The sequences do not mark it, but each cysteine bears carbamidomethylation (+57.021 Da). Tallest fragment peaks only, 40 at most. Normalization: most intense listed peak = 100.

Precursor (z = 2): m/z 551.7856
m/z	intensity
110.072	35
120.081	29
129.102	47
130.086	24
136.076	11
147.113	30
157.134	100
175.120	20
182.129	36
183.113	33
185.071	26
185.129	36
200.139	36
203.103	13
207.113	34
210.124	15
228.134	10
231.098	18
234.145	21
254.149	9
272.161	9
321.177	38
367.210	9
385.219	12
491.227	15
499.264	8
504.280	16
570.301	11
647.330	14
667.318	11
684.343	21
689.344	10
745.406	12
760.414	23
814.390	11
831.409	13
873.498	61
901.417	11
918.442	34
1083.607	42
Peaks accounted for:
m/z 147.11: y1 +K
m/z 385.22: y3 +HT
m/z 499.26: y4 +N
m/z 570.30: y5 +A
m/z 684.34: y6 +N
m/z 831.41: y7 +F
m/z 918.44: y8 +S
m/z 185.13: b2 +AL
m/z 272.16: b3 +S
m/z 129.10: y1-18
m/z 130.09: y1-17
m/z 367.21: y3-18
m/z 667.32: y6-17
m/z 814.39: y7-17
m/z 901.42: y8-17
m/z 254.15: b3-18
m/z 157.13: a2
m/z 110.07: immonium H
m/z 120.08: immonium F
Sequence: ALSFNANHTK [very high]
Elemental formula: C48H75N15O15
Theoretical neutral mass: 1101.5567 Da
Precursor error: -0.1 ppm
Bonds covered: 7 of 9
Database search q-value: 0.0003
Neutral mass: 1101.557 Da
Order taken from the database: A1-L2, H8-T9

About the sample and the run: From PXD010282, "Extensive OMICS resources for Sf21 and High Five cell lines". Species listed for the study: Spodoptera frugiperda and Trichoplusia ni. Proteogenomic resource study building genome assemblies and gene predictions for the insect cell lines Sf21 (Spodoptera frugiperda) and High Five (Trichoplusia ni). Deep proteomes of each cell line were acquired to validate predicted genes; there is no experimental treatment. Enzymatic digestion was performed using trypsin. These are deconvoluted peaks, so an ion of higher charge, the precursor included, can appear at its 1+ m/z.